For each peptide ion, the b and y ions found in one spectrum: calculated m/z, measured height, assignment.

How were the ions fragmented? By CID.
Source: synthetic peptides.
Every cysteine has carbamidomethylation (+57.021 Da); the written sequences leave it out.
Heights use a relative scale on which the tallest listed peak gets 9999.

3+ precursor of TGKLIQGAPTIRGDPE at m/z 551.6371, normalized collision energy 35
<pre>
159.08 5 (b2)
200.63 11 (b4^2+)
245.11 1525 (y2)
257.17 54 (b5^2+)
287.14 584 (y5^2+)
287.17 584 (b3)
321.20 392 (b6^2+)
343.68 24 (y6^2+)
349.71 157 (b7^2+)
360.14 41 (y3)
394.20 9 (y7^2+)
400.26 50 (b4)
417.16 129 (y4)
433.76 1129 (b9^2+)
442.73 9999 (y8^2+)
478.25 158 (y9^2+)
484.28 334 (b10^2+)
513.34 280 (b5)
570.79 254 (y11^2+)
573.26 207 (y5)
618.87 514 (b12^2+)
627.33 36 (y12^2+)
641.40 623 (b6)
647.39 103 (b13^2+)
683.87 24 (y13^2+)
686.35 260 (y6)
698.42 305 (b7)
704.90 3308 (b14^2+)
747.92 73 (y14^2+)
753.43 408 (b15^2+)
769.46 3930 (b8)
776.43 26 (y15^2+)
787.39 256 (y7)
866.51 1332 (b9)
884.45 5078 (y8)
955.48 25 (y9)
967.56 15 (b10)
1012.51 151 (y10)
1080.64 1 (b11)
</pre>

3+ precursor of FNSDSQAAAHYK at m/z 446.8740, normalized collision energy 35
<pre>
147.11 37 (y1)
224.12 31 (y3^2+)
259.64 46 (y4^2+)
262.12 1323 (b2)
295.16 300 (y5^2+)
310.18 355 (y2)
330.68 455 (y6^2+)
349.15 115 (b3)
394.71 47 (y7^2+)
438.22 787 (y8^2+)
447.24 38 (y3)
464.18 121 (b4)
495.74 687 (y9^2+)
515.22 136 (b10^2+)
518.27 652 (y4)
539.25 9999 (y10^2+)
551.21 167 (b5)
589.31 918 (y5)
596.27 3447 (y11^2+)
596.75 3447 (b11^2+)
660.35 580 (y6)
679.27 236 (b6)
750.31 139 (b7)
788.40 26 (y7)
821.34 18 (b8)
875.44 30 (y8)
892.38 15 (b9)
990.46 10 (y9)
1029.44 10 (b10)
</pre>

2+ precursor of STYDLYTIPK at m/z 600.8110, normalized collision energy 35
<pre>
189.09 1805 (b2)
244.17 8261 (y2)
352.15 287 (b3)
357.25 2802 (y3)
367.73 43 (y6^2+)
458.30 4199 (y4)
467.18 1531 (b4)
506.77 8163 (y8^2+)
557.29 859 (y9^2+)
580.26 3435 (b5)
621.36 7485 (y5)
734.44 2822 (y6)
743.32 1578 (b6)
844.37 1827 (b7)
849.47 5654 (y7)
957.46 3864 (b8)
1012.53 9999 (y8)
1054.51 298 (b9)
1113.58 56 (y9)
</pre>

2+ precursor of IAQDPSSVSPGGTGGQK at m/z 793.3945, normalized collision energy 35
<pre>
275.17 16 (y2)
313.19 394 (b3)
332.19 135 (y3)
351.18 57 (y8^2+)
389.21 440 (y4)
428.21 2600 (b4)
444.23 5 (y10^2+)
490.26 307 (y5)
525.27 165 (b5)
531.26 46 (y12^2+)
547.28 695 (y6)
579.79 1864 (y13^2+)
604.30 2571 (y7)
612.30 439 (b6)
637.30 440 (y14^2+)
699.33 776 (b7)
701.33 9999 (y15^2+)
701.36 9999 (y8)
736.85 1116 (y16^2+)
788.39 615 (y9)
798.40 130 (b8)
885.43 2785 (b9)
887.46 1468 (y10)
974.49 1044 (y11)
982.48 60 (b10)
1039.51 138 (b11)
1061.52 687 (y12)
1096.53 131 (b12)
1158.57 8852 (y13)
1197.57 314 (b13)
1254.60 113 (b14)
1273.60 2311 (y14)
1311.62 80 (b15)
1401.66 79 (y15)
1439.68 234 (b16)
1472.70 7 (y16)
</pre>

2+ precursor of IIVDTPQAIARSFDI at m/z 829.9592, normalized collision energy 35
<pre>
247.13 241 (y2)
326.24 467 (b3)
394.20 354 (y3)
411.23 246 (y7^2+)
441.27 639 (b4)
481.23 626 (y4)
542.32 2084 (b5)
559.30 979 (y10^2+)
589.85 508 (b11^2+)
609.83 1055 (y11^2+)
633.36 679 (b12^2+)
637.33 3701 (y5)
639.37 127 (b6)
667.34 88 (y12^2+)
706.90 2610 (b13^2+)
708.37 9999 (y6)
716.88 5746 (y13^2+)
764.41 8759 (b14^2+)
767.43 655 (b7)
773.42 845 (y14^2+)
821.45 2744 (y7)
838.47 458 (b8)
892.49 1578 (y8)
951.55 4023 (b9)
1020.55 319 (y9)
1022.59 2135 (b10)
1117.60 9296 (y10)
1178.69 2322 (b11)
1218.65 2082 (y11)
1265.72 1093 (b12)
1333.67 2658 (y12)
1412.79 557 (b13)
1432.74 2059 (y13)
1527.82 48 (b14)
1545.83 11 (y14)
</pre>

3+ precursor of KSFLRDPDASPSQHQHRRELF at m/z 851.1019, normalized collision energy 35
<pre>
279.17 12 (y2)
316.70 6 (b5^2+)
360.71 8 (y5^2+)
363.20 11 (b3)
374.21 16 (b6^2+)
408.21 27 (y3)
429.24 23 (y6^2+)
476.29 48 (b4)
480.25 16 (b8^2+)
493.27 66 (y7^2+)
559.29 41 (b10^2+)
561.80 134 (y8^2+)
564.31 182 (y4)
625.83 59 (y9^2+)
632.39 306 (b5)
651.33 125 (b12^2+)
669.34 89 (y10^2+)
715.36 359 (b13^2+)
717.87 349 (y11^2+)
720.42 94 (y5)
747.41 3335 (b6)
761.39 293 (y12^2+)
783.89 131 (b14^2+)
796.91 9999 (y13^2+)
844.47 37 (b7)
854.42 44 (y14^2+)
857.47 51 (y6)
902.95 6742 (y15^2+)
916.45 96 (b16^2+)
959.49 3005 (b8)
960.46 1772 (y16^2+)
985.53 49 (y7)
994.50 114 (b17^2+)
1030.53 114 (b9)
1038.51 28 (y17^2+)
1072.55 20 (b18^2+)
1095.05 17 (y18^2+)
1117.56 100 (b10)
1122.59 25 (y8)
1137.07 10 (b19^2+)
1168.59 37 (y19^2+)
1193.61 14 (b20^2+)
1212.10 12 (y20^2+)
1214.62 10 (b11)
1250.65 11 (y9)
1301.65 16 (b12)
1429.71 51 (b13)
1434.73 4 (y11)
1521.77 3 (y12)
1566.77 15 (b14)
1592.80 4 (y13)
1694.82 5 (b15)
1804.88 3 (y15)
1831.88 2 (b16)
</pre>

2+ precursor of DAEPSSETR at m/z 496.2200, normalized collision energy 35
<pre>
175.12 402 (y1)
187.07 1689 (b2)
246.62 50 (y4^2+)
276.17 360 (y2)
290.14 215 (y5^2+)
316.11 3523 (b3)
338.67 1127 (y6^2+)
403.19 1832 (y7^2+)
405.21 223 (y3)
413.17 150 (b4)
438.71 513 (y8^2+)
492.24 53 (y4)
500.20 18 (b5)
579.27 432 (y5)
587.23 453 (b6)
676.33 9999 (y6)
716.27 213 (b7)
805.37 636 (y7)
817.32 119 (b8)
876.41 46 (y8)
</pre>

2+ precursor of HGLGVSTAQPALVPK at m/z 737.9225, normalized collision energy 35
<pre>
244.17 2983 (y2)
308.17 378 (b3)
343.23 1251 (y3)
362.19 134 (b8^2+)
365.19 388 (b4)
376.74 47 (y7^2+)
426.22 96 (b9^2+)
456.32 380 (y4)
464.26 2220 (b5)
474.75 557 (b10^2+)
506.30 123 (y10^2+)
510.27 1507 (b11^2+)
527.36 201 (y5)
551.29 625 (b6)
555.83 95 (y11^2+)
566.81 1947 (b12^2+)
584.34 85 (y12^2+)
616.34 958 (b13^2+)
624.41 2154 (y6)
640.88 167 (y13^2+)
652.34 620 (b7)
669.39 517 (y14^2+)
723.38 1124 (b8)
752.47 496 (y7)
823.50 901 (y8)
851.44 2602 (b9)
924.55 973 (y9)
948.49 139 (b10)
1011.58 3493 (y10)
1019.53 937 (b11)
1110.65 396 (y11)
1132.61 2710 (b12)
1167.67 1759 (y12)
1231.68 9999 (b13)
1280.76 1169 (y13)
1328.73 44 (b14)
1337.78 328 (y14)
</pre>

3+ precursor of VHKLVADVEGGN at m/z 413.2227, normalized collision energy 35
<pre>
133.06 1066 (y1)
183.12 9 (b3^2+)
190.08 177 (y2)
237.13 56 (b2)
239.66 15 (b4^2+)
247.10 323 (y3)
289.19 61 (b5^2+)
324.71 170 (b6^2+)
376.15 492 (y4)
382.23 110 (b7^2+)
431.76 884 (b8^2+)
475.21 43 (y5)
478.31 21 (b4)
496.28 5302 (b9^2+)
501.27 24 (y10^2+)
524.79 3105 (b10^2+)
553.30 9999 (b11^2+)
569.80 35 (y11^2+)
577.38 39 (b5)
648.42 16 (b6)
661.28 14 (y7)
763.45 37 (b7)
862.51 9 (b8)
</pre>

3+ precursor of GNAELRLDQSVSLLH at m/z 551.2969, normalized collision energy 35
<pre>
156.08 102 (y1)
172.07 707 (b2)
235.14 32 (y4^2+)
243.11 746 (b3)
269.16 282 (y2)
284.68 108 (y5^2+)
321.17 136 (b6^2+)
328.19 210 (y6^2+)
372.15 621 (b4)
377.71 104 (b7^2+)
382.24 728 (y3)
392.22 818 (y7^2+)
435.23 1149 (b8^2+)
449.74 368 (y8^2+)
469.28 7782 (y4)
485.24 796 (b5)
499.26 1664 (b9^2+)
506.28 602 (y9^2+)
542.77 1371 (b10^2+)
568.35 2213 (y5)
584.33 2776 (y10^2+)
592.31 3383 (b11^2+)
635.82 625 (b12^2+)
640.87 5268 (y11^2+)
641.34 3527 (b6)
655.38 3349 (y6)
692.36 119 (b13^2+)
705.39 8100 (y12^2+)
740.91 9999 (y13^2+)
748.91 261 (b14^2+)
754.42 364 (b7)
783.44 885 (y7)
797.93 32 (y14^2+)
869.45 539 (b8)
898.46 293 (y8)
997.51 164 (b9)
1011.55 93 (y9)
1084.54 74 (b10)
1183.61 6 (b11)
</pre>